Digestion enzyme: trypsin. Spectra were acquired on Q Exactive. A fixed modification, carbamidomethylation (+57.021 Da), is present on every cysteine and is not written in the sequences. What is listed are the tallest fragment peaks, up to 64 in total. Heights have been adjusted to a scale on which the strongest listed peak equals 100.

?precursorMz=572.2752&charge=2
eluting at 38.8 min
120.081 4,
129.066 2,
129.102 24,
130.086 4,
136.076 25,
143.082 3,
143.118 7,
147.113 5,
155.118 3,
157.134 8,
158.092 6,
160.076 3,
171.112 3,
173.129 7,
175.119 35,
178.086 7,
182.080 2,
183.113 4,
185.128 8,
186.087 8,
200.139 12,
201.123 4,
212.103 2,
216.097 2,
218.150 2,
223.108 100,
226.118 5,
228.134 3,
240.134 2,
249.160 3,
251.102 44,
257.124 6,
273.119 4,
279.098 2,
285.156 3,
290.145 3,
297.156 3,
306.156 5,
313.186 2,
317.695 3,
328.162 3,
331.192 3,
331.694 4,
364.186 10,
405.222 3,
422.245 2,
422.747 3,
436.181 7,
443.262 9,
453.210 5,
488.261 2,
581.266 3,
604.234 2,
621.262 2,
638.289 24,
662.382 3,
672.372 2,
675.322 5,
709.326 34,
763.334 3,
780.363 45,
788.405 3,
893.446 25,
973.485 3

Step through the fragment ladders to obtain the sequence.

The neutral mass is 1142.536 Da for the 2+ precursor at m/z 572.2752.

y ladder (C-terminus first), start = water + proton (19.018):
y1 175.119: +156.101 = R
y2 290.145: +115.026 = D
y3 453.210: +163.065 = Y
y4 581.266: +128.056 = Q
y5 638.289: +57.023 = G
y6 709.326: +71.037 = A
y7 780.363: +71.037 = A
y8 893.446: +113.083 = L/I
The last y ion falls 250.10 short of MH+, which corresponds to perhaps S + Y (order unknown)

Start at 1.007 (a proton) and follow the b series from the N-terminus:
b2 251.102: +250.095 = perhaps S + Y (order unknown)
b3 364.186: +113.084 = L/I

These singly charged ions give only part of the sequence: <250.095>LAAGQYDR. Each L may be isoleucine.

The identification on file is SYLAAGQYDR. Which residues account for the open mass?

250.095 Da is SY, whose residues add up to 250.095.
Calculated mass 1142.536 Da; observed 1142.536 Da.

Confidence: high
Interpreted peaks:
mz,ion
223.108,a2
780.363,y7
251.102,b2
175.119,y1
709.326,y6
136.076,imm Y
893.446,y8
638.289,y5
364.186,b3
157.134,int. LA-CO
185.128,int. LA
186.087,int. GQ
436.181,y3-NH3
158.092,y1-NH3
257.124,int. AGQ
453.210,y3
273.119,y2-NH3
143.082,int. AA
328.162,int. AAGQ
763.334,y7-NH3
290.145,y2
581.266,y4
129.066,int. AG
621.262,y5-NH3
279.098,int. YD
313.186,int. LAAG